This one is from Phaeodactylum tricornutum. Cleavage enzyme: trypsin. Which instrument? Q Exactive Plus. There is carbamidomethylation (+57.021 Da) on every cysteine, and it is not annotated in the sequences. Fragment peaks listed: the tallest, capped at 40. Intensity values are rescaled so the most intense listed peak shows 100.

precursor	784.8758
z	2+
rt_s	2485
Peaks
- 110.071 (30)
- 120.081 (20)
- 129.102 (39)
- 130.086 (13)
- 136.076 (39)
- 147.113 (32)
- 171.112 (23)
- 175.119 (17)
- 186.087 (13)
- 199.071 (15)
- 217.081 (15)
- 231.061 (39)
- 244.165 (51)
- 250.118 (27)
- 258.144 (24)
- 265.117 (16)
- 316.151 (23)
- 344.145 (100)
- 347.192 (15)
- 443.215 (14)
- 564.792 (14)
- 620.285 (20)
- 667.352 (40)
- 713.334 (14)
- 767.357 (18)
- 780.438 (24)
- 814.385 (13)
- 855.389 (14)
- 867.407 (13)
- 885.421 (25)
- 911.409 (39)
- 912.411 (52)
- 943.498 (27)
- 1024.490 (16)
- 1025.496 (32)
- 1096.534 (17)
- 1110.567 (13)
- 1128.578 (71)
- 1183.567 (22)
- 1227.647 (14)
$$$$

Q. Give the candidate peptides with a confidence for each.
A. {"IGSESALGSFGTDAEK": "99%"}

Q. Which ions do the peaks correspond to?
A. y1+ (147.113), y3+ (347.192), y6+ (620.285), y7+ (767.357), y9+ (911.409), y10+ (1024.490), b2+ (171.112), b3+ (258.144), y1-H2O+ (129.102), y1-NH3+ (130.086), immonium F (120.081)

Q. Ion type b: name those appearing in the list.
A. b2 and b3.